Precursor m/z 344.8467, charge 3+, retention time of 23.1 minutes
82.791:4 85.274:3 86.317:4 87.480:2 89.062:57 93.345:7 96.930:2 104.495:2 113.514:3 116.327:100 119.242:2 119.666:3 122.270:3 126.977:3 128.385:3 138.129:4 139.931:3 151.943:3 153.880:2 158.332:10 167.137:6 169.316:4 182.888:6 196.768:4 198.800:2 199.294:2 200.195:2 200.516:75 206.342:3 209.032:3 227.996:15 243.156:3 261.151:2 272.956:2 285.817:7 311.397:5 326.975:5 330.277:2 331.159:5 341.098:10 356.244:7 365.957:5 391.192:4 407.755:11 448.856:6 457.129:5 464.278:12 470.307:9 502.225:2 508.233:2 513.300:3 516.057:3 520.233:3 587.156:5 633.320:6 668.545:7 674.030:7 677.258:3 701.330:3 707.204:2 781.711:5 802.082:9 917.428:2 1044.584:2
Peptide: no peptide assigned

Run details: organism=Bombyx mori. Digest: trypsin. Analysis was carried out on LTQ Orbitrap.